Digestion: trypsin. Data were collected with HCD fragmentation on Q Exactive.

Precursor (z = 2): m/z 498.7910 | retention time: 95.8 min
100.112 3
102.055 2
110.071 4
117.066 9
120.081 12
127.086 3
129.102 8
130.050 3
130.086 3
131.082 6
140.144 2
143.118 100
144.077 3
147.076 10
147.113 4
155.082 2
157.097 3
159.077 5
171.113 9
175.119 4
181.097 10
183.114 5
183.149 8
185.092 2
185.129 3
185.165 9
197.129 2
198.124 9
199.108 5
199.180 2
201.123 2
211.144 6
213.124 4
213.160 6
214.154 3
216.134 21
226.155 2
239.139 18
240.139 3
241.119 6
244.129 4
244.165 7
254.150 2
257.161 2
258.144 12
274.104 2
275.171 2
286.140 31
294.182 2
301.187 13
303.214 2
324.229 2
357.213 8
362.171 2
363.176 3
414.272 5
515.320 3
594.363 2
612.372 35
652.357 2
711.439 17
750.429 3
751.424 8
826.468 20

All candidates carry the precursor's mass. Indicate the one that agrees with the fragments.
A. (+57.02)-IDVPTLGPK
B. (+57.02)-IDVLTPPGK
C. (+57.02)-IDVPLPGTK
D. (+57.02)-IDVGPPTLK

A, that is, (+57.02)-IDVPTLGPK. Tally of matched b and y ions: 10 for A, 7 for B, 7 for C and 6 for D.

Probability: 0.85
Peak labels: 127.086 int. GP-CO, 129.102 y1-H2O, 130.086 y1-NH3, 143.118 a1, 147.113 y1, 155.082 int. GP, 171.113 b1, 181.097 int. PT-H2O, 197.129 int. VP, 199.108 int. PT, 226.155 y2-H2O, 244.165 y2, 258.144 a2, 286.140 b2, 301.187 y3, 357.213 a3, 414.272 y4, 515.320 y5, 594.363 y6-H2O, 612.372 y6, 711.439 y7, 826.468 y8